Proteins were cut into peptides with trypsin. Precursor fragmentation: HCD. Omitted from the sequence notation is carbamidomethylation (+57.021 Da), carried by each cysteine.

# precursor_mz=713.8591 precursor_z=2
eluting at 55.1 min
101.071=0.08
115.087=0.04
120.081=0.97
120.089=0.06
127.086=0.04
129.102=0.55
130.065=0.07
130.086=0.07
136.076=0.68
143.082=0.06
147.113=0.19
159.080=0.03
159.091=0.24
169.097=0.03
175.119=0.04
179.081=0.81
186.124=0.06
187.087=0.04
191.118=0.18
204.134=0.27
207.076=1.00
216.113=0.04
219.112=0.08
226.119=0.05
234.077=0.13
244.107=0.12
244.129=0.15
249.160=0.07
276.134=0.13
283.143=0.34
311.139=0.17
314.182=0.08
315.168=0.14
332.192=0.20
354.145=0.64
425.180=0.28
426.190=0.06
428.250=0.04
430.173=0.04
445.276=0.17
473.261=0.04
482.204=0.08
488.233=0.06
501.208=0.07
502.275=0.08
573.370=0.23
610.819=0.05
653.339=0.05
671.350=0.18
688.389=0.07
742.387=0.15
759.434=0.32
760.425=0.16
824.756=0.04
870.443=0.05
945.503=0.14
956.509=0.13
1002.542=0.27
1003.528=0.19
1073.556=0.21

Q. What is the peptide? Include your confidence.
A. [+43.0058]-YFAGWADKIQGK (99%)

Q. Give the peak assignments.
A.
207.076,b1+
120.081,F immonium
179.081,a1+
136.076,Y immonium
354.145,b2+
129.102,y1-H2O+
759.434,y7+
425.180,b3+
204.134,y2+
1002.542,y9+
159.091,W immonium
573.370,y5+
1073.556,y10+
332.192,y3+
147.113,y1+
191.118,internal FA-CO
445.276,y4+
244.129,internal DK
315.168,y3-NH3+
945.503,y8+
276.134,internal FAG
244.107,internal GW
314.182,y3-H2O+
482.204,b4+
101.071,Q immonium
219.112,internal FA
130.086,y1-NH3+
688.389,y6+
186.124,y2-H2O+
610.819,y11++
430.173,internal GWAD
216.113,internal GW-CO
473.261,y8++
428.250,y4-NH3+

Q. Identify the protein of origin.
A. Retinaldehyde dehydrogenase 3 (ALDH1A3, P47895), residues 143 to 154.